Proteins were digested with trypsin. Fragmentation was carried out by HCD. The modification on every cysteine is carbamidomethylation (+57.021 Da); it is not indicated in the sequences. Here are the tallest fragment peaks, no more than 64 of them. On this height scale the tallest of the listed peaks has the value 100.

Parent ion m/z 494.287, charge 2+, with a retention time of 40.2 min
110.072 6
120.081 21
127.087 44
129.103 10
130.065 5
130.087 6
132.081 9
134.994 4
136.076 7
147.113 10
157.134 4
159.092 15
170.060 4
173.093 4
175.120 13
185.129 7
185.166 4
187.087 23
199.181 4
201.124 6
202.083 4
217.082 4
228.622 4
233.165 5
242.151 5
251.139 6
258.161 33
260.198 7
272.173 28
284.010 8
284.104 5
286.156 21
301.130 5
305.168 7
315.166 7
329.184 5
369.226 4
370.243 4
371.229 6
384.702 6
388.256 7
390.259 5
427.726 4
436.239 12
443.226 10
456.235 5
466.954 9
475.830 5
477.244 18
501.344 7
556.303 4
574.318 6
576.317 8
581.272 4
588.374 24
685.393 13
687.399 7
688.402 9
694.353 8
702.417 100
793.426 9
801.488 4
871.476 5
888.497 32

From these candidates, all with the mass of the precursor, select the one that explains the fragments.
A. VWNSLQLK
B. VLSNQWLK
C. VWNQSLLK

A, that is, VWNSLQLK.

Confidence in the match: high, 99%
Peaks accounted for:
- 147.113: y1
- 260.198: y2
- 388.256: y3
- 501.344: y4
- 588.374: y5
- 702.417: y6
- 888.497: y7
- 286.156: b2
- 129.103: y1-18
- 130.087: y1-17
- 371.229: y3-17
- 685.393: y6-17
- 871.476: y7-17
- 436.239: y7-17^2
- 258.161: a2
- 201.124: int(SL)
- 202.083: int(NS)
- 242.151: int(LQ)
- 301.130: int(WN)
- 315.166: int(NSL)
- 329.184: int(SLQ)
- 443.226: int(NSLQ)
- 159.092: Imm-W